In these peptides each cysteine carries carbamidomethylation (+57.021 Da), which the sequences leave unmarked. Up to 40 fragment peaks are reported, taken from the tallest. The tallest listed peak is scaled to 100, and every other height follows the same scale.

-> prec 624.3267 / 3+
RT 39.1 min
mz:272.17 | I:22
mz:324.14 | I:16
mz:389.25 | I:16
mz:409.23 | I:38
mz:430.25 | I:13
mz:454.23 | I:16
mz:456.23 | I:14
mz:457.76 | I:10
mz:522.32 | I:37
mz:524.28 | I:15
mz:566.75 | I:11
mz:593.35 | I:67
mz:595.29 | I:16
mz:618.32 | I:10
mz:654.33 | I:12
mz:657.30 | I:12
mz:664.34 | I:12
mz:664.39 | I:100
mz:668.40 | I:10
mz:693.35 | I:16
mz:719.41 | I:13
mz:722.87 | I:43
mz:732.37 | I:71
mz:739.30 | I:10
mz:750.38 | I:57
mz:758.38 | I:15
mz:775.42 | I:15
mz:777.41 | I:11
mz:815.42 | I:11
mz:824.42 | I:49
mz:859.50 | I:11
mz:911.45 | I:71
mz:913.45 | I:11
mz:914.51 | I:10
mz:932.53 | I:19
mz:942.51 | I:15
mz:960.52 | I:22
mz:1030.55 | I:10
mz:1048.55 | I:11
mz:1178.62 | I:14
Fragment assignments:
272.17  y2
409.23  y3
522.32  y4
593.35  y5
664.39  y6
824.42  y7
911.45  y8
456.23  y8²⁺
1178.62  y11
654.33  y12²⁺
722.87  y13²⁺
758.38  y14²⁺
693.35  b6
750.38  b7
960.52  b9
524.28  b10²⁺
732.37  b7-H2O
942.51  b9-H2O
595.29  b11-H2O²⁺
618.32  prec-H2O³⁺
Proposed peptides:
1. ELLAHEGPISCAAIHPR - fair, 70%
2. EILAHEGPISCAAIHPR - speculative, 30%
These differ only by I and L, which have the same mass.
Neutral mass: 1869.958 Da

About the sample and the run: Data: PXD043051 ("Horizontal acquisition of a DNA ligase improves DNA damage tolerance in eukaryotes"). Organism: Adineta vaga. Recorded for this sample: material: whole animal soluble protein extract. The proteins underwent trypsin digestion. The instrument in this experiment was timsTOF Pro.